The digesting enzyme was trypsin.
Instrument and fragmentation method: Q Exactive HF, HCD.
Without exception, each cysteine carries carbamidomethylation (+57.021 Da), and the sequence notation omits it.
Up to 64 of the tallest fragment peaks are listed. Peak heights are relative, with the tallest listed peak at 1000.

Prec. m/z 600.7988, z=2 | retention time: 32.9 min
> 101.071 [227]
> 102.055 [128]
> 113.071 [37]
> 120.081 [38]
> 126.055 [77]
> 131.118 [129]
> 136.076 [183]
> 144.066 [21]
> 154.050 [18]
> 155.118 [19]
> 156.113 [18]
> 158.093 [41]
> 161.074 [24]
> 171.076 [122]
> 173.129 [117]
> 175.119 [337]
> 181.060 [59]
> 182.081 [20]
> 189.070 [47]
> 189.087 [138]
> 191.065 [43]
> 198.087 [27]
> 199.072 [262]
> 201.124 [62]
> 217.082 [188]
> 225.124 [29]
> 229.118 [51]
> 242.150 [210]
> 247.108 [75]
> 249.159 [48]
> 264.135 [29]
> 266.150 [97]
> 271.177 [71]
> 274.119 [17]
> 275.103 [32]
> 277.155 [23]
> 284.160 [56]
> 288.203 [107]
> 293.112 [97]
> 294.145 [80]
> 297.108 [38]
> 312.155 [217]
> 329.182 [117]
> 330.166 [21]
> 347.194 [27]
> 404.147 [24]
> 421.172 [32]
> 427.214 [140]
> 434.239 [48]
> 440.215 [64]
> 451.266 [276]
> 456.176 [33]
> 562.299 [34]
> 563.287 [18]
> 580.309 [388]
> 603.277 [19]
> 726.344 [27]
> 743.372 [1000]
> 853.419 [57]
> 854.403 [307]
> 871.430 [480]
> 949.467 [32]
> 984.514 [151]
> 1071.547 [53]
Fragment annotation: 175.119 y1 +R, 288.203 y2 +I, 451.266 y3 +Y, 580.309 y4 +E, 743.372 y5 +Y, 871.430 y6 +Q, 984.514 y7 +L, 1071.547 y8 +S, 217.082 b2 +ES, 330.166 b3 +L, 158.093 y1-NH3, 271.177 y2-NH3, 434.239 y3-NH3, 562.299 y4-H2O, 563.287 y4-NH3, 726.344 y5-NH3, 853.419 y6-H2O, 854.403 y6-NH3, 427.214 y6-H2O 2+, 199.072 b2-H2O, 312.155 b3-H2O, 440.215 b4-H2O, 603.277 b5-H2O, 102.055 a1, 189.087 a2, 173.129 int SL-CO, 201.124 int SL, 242.150 int LQ, 249.159 int YI-CO, 275.103 int YE-H2O, 277.155 int YI, 293.112 int YE, 329.182 int SLQ, 421.172 int QYE, 456.176 int YEY, 101.071 imm(Q), 136.076 imm(Y)
Assignment: ESLQYEYIR
Probability: 99%
Next best: nothing close
Error: +0.7 ppm; Matched intensity: 82%; Bond coverage: 8 of 8; Residues whose order the peaks leave open: none